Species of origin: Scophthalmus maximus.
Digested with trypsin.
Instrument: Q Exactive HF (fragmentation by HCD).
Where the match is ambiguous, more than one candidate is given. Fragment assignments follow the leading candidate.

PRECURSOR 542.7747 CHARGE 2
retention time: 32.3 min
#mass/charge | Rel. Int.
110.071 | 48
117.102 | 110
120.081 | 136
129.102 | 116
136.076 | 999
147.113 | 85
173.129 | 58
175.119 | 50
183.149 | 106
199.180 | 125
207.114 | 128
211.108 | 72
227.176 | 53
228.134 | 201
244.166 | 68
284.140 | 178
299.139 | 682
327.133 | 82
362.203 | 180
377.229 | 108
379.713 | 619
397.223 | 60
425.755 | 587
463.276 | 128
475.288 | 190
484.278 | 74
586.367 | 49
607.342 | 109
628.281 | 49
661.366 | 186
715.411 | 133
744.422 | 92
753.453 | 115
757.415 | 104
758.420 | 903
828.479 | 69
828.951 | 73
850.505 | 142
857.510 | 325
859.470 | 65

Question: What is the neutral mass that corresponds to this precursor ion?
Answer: 1083.535 Da, i.e. (m/z − 1.00728) × 2.

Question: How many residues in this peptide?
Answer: The peptide has 8 residues.

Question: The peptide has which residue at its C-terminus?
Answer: Lysine [K].

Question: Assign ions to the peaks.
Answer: y1 +K at 147.113 | y3 +SQ at 362.203 | y4 +I at 475.288 | y5 +W at 661.366 | y6 +P at 758.420 | y6^2 at 379.713 | b2 +YY at 327.133 | y1-H2O at 129.102 | a2 at 299.139 | int(PW) at 284.140 | int(PWI) at 397.223 | Imm-Y at 136.076

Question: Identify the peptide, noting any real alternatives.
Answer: YYPWISQK 0.99

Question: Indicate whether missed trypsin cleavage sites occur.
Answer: None.

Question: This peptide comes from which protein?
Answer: Coagulation factor IX (SMAX5B_006790, A0A2U9B7K1), residues 546 to 553.